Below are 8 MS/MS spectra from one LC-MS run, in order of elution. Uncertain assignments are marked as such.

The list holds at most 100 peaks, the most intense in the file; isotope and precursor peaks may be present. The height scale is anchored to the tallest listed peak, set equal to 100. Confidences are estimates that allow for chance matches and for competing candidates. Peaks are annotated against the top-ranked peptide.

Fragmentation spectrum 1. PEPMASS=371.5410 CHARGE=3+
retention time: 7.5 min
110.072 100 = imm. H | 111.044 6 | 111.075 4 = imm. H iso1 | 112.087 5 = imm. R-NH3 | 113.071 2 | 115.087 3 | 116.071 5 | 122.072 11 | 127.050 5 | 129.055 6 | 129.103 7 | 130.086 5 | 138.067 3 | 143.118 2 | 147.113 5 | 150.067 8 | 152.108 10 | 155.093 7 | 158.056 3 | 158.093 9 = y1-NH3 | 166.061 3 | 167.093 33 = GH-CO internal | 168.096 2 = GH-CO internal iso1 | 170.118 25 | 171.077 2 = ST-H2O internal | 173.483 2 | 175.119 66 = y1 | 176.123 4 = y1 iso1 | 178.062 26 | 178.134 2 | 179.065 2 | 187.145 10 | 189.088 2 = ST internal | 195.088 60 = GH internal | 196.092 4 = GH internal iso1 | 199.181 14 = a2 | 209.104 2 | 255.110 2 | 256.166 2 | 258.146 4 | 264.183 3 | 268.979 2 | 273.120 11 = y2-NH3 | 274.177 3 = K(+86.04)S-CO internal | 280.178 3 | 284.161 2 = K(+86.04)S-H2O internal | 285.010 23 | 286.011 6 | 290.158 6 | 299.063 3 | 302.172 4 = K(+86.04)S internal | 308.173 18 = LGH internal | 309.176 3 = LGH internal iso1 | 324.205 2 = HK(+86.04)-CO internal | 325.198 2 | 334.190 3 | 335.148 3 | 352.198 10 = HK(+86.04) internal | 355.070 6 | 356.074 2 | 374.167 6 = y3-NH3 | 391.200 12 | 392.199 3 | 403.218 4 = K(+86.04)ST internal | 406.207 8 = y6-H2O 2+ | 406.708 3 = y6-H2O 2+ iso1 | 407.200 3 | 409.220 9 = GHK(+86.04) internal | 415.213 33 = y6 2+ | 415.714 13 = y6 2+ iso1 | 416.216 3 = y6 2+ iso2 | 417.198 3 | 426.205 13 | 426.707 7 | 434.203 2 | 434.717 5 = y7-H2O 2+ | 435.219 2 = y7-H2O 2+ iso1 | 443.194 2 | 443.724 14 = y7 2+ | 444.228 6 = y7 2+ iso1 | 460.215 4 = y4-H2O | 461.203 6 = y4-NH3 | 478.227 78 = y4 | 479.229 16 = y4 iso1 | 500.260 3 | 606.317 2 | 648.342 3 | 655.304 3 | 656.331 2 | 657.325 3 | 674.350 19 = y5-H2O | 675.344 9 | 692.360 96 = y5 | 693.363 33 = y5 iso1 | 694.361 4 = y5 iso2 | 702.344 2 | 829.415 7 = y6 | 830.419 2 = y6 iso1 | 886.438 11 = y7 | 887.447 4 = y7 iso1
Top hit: ILGHK(+86.04)STDR [good, 90%]
Formula: C47H81N15O16 | Precursor mass error: +2.3 ppm | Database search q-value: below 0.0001 | Source protein: Dihydrolipoyl dehydrogenase, mitochondrial (Dld, O08749)

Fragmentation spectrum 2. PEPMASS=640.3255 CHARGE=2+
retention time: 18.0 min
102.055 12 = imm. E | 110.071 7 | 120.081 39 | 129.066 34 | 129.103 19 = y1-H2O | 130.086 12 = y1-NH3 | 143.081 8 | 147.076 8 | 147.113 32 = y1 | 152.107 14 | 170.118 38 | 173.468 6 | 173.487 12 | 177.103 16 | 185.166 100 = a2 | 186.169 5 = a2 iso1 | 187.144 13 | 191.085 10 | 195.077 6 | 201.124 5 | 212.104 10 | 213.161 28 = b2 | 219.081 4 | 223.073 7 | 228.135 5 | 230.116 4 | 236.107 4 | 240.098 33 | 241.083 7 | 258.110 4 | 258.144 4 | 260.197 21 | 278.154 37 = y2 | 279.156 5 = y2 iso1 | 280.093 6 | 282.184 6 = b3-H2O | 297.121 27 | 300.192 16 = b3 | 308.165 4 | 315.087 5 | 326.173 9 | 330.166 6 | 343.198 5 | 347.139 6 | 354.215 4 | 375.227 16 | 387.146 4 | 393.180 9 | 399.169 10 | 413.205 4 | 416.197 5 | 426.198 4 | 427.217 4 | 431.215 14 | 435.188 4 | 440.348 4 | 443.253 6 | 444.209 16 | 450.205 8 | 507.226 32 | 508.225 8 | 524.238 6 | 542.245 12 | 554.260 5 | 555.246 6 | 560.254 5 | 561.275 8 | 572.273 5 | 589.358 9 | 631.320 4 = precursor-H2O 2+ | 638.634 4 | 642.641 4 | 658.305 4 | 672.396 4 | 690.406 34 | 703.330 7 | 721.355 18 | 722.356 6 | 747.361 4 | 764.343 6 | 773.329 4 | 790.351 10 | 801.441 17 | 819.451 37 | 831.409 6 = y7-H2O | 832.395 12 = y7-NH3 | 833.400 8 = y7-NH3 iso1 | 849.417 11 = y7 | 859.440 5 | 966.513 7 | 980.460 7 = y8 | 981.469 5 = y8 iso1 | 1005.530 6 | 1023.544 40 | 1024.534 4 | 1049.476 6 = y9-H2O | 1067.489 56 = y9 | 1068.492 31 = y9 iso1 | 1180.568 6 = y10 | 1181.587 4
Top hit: VISMEK(+86.04)GGNMK [good, 90%]
Formula: C53H94N14O18S2 | Precursor mass error: +4.1 ppm | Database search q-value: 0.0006

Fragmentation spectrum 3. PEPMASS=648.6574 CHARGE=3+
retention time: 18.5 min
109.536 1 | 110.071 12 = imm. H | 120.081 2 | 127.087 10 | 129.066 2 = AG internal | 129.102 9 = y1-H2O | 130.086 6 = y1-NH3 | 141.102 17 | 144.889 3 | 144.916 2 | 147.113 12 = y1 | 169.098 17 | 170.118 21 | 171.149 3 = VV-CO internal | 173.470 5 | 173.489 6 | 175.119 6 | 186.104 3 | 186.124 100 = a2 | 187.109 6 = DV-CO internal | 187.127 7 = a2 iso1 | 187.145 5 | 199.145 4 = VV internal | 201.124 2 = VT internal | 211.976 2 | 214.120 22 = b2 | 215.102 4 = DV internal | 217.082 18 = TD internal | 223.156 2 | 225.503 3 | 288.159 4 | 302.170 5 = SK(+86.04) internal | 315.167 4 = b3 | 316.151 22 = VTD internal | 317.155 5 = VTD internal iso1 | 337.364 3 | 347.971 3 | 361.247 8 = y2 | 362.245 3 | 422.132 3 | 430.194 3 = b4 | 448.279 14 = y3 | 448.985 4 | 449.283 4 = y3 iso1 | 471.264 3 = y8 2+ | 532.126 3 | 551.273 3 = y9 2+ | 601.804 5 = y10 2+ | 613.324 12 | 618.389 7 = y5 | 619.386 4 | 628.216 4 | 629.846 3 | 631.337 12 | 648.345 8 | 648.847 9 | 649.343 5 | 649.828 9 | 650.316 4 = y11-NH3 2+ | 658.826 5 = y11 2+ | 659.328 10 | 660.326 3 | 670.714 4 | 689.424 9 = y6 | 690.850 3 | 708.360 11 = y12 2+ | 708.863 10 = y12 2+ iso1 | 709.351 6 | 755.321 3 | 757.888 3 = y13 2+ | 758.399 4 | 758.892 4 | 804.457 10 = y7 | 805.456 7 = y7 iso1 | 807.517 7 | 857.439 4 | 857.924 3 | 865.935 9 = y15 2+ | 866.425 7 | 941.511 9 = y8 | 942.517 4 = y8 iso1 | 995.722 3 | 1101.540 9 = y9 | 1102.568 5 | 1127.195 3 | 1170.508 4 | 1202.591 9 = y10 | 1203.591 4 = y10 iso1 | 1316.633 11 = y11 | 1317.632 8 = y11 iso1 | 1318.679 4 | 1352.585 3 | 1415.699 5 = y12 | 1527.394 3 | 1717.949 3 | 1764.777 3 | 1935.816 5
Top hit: NVTDVVNTC(+57.02)HDAGISK(+86.04)K [good, 90%]
Formula: C80H134N24O30S | Precursor mass error: +4.4 ppm | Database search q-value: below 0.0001 | Source protein: RNA-splicing ligase RtcB homolog (Rtcb, Q99LF4)

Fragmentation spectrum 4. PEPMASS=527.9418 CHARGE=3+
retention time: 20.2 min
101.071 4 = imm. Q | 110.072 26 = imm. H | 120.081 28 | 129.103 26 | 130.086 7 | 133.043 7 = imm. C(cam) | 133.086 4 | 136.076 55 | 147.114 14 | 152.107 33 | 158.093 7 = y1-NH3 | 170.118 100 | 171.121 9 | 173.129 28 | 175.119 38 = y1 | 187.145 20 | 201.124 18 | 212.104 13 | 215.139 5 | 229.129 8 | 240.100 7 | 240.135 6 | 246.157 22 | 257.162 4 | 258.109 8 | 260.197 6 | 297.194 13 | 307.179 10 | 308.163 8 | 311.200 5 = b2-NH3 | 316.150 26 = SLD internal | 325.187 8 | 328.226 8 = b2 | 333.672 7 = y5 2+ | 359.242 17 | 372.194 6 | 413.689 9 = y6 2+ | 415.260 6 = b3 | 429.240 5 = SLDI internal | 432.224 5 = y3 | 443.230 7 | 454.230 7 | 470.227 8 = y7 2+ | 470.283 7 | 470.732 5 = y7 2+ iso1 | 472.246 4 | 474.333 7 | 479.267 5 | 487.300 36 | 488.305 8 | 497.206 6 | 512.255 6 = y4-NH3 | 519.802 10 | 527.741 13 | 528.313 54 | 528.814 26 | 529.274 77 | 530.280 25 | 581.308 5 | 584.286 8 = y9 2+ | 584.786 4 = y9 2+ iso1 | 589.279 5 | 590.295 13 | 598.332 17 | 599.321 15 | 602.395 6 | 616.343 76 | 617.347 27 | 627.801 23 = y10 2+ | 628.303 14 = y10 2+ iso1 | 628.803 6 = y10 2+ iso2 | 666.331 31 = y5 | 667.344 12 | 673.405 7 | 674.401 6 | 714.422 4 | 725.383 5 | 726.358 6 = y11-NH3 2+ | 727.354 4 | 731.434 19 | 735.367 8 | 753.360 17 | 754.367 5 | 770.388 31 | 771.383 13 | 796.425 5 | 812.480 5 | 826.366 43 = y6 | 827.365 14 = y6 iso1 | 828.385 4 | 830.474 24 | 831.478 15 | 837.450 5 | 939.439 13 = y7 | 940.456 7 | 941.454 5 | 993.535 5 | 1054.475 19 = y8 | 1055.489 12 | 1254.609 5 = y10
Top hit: LK(+86.04)SLDIC(+57.02)HPQER [good, 90%]
Formula: C67H112N20O22S | Precursor mass error: +3.5 ppm | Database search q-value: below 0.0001

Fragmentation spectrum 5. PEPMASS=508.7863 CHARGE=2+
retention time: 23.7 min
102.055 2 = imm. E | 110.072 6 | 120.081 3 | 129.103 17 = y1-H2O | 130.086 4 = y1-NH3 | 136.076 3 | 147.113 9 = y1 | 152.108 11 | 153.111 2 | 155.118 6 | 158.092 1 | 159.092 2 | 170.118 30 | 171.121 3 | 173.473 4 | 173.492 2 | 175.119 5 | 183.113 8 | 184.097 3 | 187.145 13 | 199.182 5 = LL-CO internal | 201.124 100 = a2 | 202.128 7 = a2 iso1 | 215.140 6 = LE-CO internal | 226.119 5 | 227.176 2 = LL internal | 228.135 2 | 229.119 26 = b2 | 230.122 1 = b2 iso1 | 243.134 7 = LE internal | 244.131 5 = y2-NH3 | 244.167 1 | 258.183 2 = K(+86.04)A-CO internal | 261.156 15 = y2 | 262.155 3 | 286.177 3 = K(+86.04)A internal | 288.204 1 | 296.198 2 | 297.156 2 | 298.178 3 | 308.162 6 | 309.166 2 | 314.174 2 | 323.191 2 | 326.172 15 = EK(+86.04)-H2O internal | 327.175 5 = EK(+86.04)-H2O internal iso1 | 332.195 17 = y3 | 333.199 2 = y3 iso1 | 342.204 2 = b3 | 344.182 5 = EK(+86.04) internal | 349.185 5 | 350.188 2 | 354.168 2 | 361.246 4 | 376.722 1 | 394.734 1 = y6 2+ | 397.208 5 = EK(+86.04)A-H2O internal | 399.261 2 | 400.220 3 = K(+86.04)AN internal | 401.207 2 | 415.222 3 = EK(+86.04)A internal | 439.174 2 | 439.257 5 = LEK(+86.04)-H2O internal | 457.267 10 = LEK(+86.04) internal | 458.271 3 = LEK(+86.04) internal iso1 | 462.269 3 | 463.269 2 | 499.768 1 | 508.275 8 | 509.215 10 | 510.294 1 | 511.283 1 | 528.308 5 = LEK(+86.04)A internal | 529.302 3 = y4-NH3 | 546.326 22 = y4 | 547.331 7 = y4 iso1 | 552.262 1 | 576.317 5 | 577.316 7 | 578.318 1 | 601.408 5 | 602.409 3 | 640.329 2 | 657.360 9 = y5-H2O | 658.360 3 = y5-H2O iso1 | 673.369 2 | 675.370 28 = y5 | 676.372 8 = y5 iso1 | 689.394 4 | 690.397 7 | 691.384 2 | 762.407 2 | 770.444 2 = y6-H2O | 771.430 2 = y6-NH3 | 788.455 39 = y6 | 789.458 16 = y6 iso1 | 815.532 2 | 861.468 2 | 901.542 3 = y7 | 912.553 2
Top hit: DLLEK(+86.04)ANK [good, 90%]
Formula: C44H77N11O16 | Precursor mass error: +3.0 ppm | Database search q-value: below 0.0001 | Source protein: Calbindin (Calb1, P12658)

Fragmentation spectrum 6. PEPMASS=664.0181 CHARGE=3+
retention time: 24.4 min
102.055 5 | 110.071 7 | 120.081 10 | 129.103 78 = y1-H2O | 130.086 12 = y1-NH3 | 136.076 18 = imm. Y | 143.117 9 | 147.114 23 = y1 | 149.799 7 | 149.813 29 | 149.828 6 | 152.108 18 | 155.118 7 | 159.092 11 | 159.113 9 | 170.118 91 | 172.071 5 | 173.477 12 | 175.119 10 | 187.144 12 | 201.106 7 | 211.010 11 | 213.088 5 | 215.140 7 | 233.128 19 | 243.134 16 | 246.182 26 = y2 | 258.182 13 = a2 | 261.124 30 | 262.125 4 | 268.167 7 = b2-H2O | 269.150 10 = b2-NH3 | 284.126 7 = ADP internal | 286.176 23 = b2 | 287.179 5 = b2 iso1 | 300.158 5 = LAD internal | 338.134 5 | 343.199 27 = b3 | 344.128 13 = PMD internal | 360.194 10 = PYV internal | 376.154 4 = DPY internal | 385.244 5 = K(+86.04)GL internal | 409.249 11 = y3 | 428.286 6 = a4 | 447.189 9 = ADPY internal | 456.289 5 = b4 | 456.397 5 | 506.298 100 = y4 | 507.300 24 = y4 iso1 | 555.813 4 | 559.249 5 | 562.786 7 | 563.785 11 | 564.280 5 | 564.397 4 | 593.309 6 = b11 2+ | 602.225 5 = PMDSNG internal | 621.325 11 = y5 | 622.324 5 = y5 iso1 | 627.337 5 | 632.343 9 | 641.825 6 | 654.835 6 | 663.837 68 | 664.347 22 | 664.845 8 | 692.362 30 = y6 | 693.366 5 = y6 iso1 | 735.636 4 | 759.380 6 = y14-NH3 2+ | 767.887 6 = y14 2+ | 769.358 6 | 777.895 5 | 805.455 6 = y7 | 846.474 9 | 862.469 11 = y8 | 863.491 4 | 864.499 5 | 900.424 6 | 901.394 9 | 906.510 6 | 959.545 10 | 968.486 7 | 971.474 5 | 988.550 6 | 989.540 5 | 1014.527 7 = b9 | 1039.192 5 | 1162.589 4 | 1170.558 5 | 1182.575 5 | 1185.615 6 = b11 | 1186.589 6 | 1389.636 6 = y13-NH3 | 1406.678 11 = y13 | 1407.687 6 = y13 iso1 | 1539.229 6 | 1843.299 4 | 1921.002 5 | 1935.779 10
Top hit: AK(+86.04)GLKPMDSNGLADPYVK [good, 90%]
Formula: C88H144N22O28S | Precursor mass error: +4.2 ppm | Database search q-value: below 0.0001 | Source protein: Rabphilin-3A (Rph3a, P47708)

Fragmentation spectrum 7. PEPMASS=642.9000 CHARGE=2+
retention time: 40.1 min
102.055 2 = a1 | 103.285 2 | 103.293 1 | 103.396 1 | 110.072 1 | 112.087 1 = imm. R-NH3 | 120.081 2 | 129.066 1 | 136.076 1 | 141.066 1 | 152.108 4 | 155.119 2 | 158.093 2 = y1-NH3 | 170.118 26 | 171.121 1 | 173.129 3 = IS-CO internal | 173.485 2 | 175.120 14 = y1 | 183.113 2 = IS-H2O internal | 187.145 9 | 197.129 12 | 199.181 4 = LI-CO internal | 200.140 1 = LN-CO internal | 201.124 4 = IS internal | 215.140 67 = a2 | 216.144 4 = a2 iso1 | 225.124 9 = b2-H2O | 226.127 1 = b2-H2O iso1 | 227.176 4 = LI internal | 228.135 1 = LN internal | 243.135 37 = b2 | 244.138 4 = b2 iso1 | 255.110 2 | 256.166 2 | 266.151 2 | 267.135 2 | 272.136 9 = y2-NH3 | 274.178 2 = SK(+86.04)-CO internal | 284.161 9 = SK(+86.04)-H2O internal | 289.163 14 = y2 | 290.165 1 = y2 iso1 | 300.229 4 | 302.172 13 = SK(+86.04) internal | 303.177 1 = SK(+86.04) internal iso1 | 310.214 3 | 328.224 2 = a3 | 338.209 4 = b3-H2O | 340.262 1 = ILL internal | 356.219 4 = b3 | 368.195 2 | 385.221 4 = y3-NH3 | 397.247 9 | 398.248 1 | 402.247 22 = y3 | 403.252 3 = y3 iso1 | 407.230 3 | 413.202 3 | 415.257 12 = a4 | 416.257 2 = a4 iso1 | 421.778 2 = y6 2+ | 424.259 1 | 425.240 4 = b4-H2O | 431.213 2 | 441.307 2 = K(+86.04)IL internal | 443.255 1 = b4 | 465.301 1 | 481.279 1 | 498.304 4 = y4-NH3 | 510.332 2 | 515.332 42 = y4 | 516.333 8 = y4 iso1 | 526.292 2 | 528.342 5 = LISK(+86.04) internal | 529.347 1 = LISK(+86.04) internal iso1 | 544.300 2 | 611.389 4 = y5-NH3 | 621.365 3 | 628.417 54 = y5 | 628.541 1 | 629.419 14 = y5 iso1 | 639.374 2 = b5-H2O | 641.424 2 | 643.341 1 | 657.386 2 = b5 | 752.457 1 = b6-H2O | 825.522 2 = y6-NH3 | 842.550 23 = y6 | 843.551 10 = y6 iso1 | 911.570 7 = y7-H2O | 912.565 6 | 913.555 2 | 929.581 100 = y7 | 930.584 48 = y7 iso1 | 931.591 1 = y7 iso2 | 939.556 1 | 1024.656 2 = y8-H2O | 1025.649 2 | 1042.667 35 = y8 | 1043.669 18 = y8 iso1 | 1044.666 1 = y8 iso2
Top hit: ELISK(+86.04)ILLNR [good, 90%]
Formula: C58H105N15O17 | Precursor mass error: +3.2 ppm | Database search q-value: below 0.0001 | Source protein: Alpha-1-antitrypsin 1-2 (Serpina1b, P22599)

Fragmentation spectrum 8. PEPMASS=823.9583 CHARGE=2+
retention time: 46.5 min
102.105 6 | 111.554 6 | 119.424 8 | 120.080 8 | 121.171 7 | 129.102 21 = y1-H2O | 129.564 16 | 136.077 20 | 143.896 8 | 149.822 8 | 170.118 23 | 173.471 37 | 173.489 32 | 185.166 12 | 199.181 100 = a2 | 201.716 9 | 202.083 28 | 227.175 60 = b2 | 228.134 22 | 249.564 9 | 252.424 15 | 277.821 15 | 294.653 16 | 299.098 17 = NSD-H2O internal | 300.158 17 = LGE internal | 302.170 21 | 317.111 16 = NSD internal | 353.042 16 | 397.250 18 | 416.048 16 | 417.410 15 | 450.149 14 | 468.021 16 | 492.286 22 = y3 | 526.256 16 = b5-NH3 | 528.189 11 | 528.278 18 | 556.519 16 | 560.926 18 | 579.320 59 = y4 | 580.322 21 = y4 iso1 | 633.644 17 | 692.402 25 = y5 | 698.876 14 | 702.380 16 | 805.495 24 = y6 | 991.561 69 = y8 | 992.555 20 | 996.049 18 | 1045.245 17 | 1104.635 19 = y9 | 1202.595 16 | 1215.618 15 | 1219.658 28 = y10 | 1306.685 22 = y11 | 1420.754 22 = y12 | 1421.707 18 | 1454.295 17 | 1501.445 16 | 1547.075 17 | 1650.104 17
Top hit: LLNSDLGELISK(+86.04)MK [fair, 80%] or LLNSDLGELISKMK(+86.04) [speculative, 10%]
Source protein: Focal adhesion kinase 1 (Ptk2, P34152)

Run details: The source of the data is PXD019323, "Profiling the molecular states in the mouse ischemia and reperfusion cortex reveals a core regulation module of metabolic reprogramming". The sample derives from Mus musculus. Enzyme: trypsin. Mass spectrometer Q Exactive Plus, fragmentation HCD.